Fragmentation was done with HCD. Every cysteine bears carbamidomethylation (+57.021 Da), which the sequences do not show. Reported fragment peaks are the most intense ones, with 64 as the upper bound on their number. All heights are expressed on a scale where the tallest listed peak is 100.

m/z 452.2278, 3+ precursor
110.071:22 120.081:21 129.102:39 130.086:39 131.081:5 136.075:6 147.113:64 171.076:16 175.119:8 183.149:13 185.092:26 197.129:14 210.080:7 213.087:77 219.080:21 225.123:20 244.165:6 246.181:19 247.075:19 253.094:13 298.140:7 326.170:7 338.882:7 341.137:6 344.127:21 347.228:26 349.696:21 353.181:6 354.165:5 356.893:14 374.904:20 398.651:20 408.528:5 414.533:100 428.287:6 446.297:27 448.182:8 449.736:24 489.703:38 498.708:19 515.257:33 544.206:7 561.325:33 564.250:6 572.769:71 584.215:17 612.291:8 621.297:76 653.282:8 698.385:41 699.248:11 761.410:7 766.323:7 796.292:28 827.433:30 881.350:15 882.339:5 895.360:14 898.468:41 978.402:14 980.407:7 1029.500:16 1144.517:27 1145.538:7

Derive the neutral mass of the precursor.
The m/z less the proton mass (1.00728), all multiplied by 3, is 1353.662 Da.

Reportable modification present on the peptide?
None to report.

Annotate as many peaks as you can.
147.113,y1 +K
246.181,y2 +V
347.228,y3 +T
446.297,y4 +V
561.325,y5 +D
698.385,y6 +H
349.696,y6++
827.433,y7 +E
898.468,y8 +A
449.736,y8++
1029.500,y9 +M
515.257,y9++
1144.517,y10 +D
572.769,y10++
621.297,y11++ +P
414.533,y11+++
326.170,b3 +LPD
129.102,y1-H2O
130.086,y1-NH3
428.287,y4-H2O
564.250,y10-NH3++
612.291,y11-H2O++
183.149,a2
185.092,internal-PD-CO
213.087,internal-PD
219.080,internal-DM-CO
247.075,internal-DM
253.094,internal-HD
344.127,internal-PDM
544.206,internal-PDMAE
110.071,imm(H)

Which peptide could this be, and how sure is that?
1. LPDMAEHDVTVK (confidence 0.99)